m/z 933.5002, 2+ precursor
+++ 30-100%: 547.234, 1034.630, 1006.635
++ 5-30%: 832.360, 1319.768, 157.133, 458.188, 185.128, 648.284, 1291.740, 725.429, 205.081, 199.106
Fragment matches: 205.081: y2; 547.234: y6; 648.284: y7; 832.360: y9; 185.128: b2; 725.429: b7; 1034.630: b10; 1319.768: b13; 157.133: a2; 1006.635: a10; 199.106: int. TP; 458.188: int. PTGSD
Possible sequences:
1. AIVDAVRPLVPSTPTGSDA - 0.90
Mods: none
Chemical formula: C81H136N22O28
Calculated monoisotopic mass: 1864.9894 Da
Precursor error: -1.9 ppm
Matched intensity: 96%
Bond coverage: 6 of 18
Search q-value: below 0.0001

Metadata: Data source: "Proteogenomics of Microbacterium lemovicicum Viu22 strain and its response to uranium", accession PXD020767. Sample: Microbacterium sp. LEw-1055. Conditions of this sample: strain: Viu22. Proteolysis was carried out with trypsin. The peptides were measured on Q Exactive HF.